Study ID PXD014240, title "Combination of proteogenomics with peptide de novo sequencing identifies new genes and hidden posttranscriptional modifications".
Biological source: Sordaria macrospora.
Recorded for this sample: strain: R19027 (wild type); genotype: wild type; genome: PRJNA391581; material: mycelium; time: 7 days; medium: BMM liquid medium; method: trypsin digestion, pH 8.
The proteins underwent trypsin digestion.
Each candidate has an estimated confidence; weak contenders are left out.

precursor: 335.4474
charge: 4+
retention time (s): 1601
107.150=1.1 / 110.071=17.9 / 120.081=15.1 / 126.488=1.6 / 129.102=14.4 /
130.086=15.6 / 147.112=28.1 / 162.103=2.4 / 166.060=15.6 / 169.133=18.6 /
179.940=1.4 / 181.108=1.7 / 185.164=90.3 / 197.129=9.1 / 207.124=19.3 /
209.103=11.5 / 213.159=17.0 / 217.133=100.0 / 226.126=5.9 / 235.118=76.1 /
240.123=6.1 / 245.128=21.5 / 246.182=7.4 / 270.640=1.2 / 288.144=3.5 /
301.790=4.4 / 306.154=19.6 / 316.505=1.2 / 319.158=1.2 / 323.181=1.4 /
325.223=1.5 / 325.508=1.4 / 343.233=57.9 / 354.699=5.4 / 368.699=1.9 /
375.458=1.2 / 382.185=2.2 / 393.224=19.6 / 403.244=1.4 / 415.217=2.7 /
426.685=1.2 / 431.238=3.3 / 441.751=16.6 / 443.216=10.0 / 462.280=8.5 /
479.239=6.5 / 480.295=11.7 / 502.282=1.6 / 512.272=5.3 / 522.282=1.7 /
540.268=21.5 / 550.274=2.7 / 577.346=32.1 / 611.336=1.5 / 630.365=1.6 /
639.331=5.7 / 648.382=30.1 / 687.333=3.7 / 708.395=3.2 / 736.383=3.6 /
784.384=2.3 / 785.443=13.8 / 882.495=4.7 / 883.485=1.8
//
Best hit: IVPFPHAPHPVK 99%
Calculated mass: 1337.7608 Da; Mass error: -0.2 ppm; Explained intensity: 89%; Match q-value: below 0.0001; Observed mass: 1337.760 Da
Fragment matches:
- 110.071: Imm-H
- 120.081: Imm-F
- 129.102: y1-H2O
- 130.086: y1-NH3
- 147.112: y1
- 169.133: VP-CO internal
- 181.108: HA-CO internal
- 185.164: a2
- 197.129: VP internal
- 207.124: PH-CO internal
- 209.103: HA internal
- 213.159: b2
- 217.133: PF-CO internal
- 235.118: PH internal
- 245.128: PF internal
- 246.182: y2
- 306.154: PHA internal
- 325.223: y3-H2O
- 343.233: y3
- 382.185: FPH internal
- 393.224: y7^2
- 431.238: PHPV internal
- 441.751: y8^2
- 443.216: HAPH internal
- 462.280: y4-H2O
- 479.239: PFPH internal
- 480.295: y4
- 540.268: PHAPH internal
- 550.274: PFPHA internal
- 577.346: y5
- 648.382: y6
- 785.443: y7
- 882.495: y8